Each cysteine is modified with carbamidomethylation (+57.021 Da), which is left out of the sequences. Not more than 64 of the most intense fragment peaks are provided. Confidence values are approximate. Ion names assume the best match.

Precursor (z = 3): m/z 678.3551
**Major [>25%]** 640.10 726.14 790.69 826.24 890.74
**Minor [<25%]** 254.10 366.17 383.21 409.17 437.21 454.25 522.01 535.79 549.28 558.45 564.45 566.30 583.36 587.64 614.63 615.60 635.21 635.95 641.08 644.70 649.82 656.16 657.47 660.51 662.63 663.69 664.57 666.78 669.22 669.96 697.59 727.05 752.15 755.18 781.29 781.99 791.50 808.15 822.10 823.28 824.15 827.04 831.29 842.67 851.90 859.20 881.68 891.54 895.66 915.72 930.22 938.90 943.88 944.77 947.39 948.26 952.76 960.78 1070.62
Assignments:
558.45,y(10)(2+)
697.59,y(12)(2+) +DY
726.14,y(13)(2+) +G
790.69,y(14)(2+) +E
826.24,y(15)(2+) +A
890.74,y(16)(2+) +E
254.10,b(2) +(+26.02)-IN
383.21,b(3) +E
454.25,b(4) +A
583.36,b(5) +E
755.18,b(7) +GD
666.78,b(12)(2+)
881.68,y(16)-18(2+)
366.17,b(3)-17
437.21,b(4)-17
640.10,y(11)(2+) or b(6)
ID: (+26.02)-INEAEGDYGLSRLSELIK
Posterior probability: 85%
Mods: an acetaldehyde adduct on the N-terminus
Theoretical neutral mass: 2032.0477 Da
Precursor mass error: -2.1 ppm
Backbone bonds with an ion: 8 of 17
Source protein: Putative pre-16S rRNA nuclease (yrrK, O34634)
Taxon: Bacillus subtilis
Observed mass: 2032.043 Da

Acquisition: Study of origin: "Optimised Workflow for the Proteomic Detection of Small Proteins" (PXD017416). Sample: Bacillus subtilis subsp. subtilis str. 168. Protease for the digest: trypsin. Fragmentation: CID. Expect fragment mass errors of up to 0.5 m/z.